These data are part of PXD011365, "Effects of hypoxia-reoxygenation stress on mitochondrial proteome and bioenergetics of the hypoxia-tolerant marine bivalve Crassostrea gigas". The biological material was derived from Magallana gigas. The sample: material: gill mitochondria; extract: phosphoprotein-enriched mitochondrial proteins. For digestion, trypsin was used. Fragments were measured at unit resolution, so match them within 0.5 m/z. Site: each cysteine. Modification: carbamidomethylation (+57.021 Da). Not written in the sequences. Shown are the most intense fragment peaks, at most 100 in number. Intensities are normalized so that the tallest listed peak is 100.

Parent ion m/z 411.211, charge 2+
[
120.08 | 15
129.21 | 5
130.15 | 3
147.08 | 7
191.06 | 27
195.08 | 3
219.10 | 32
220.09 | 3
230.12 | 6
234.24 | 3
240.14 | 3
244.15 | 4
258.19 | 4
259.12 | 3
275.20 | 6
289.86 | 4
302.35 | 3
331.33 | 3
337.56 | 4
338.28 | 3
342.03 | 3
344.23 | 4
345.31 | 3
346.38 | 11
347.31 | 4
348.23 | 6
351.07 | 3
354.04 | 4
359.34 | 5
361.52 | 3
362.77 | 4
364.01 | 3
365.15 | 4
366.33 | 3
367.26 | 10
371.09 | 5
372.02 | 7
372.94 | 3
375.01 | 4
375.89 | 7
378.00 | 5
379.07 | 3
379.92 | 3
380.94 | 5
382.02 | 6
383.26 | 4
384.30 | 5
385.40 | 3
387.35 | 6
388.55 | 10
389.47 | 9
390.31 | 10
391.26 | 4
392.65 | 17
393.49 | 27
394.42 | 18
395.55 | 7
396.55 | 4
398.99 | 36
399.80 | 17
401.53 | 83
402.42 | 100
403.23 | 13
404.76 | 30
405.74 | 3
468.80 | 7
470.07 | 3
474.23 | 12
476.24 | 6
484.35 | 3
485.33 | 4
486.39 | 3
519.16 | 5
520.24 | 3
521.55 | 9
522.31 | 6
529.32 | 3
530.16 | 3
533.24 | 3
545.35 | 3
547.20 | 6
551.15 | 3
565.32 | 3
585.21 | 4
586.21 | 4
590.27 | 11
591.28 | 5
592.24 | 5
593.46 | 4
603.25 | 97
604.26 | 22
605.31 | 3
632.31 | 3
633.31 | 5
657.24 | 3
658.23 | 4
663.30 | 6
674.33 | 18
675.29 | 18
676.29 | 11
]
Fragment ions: 147.08 y1; 275.20 y2; 474.23 y4; 603.25 y5; 674.33 y6; 219.10 b2; 348.23 b3; 476.24 b4; 547.20 b5; 675.29 b6; 530.16 b5-NH3; 658.23 b6-NH3; 191.06 a2; 402.42 prec-H2O++; 604.26 y5 isotope
Candidate peptides:
* FAEQAQK, 0.99
Molecular formula: C36H56N10O12; Matched intensity: 37%; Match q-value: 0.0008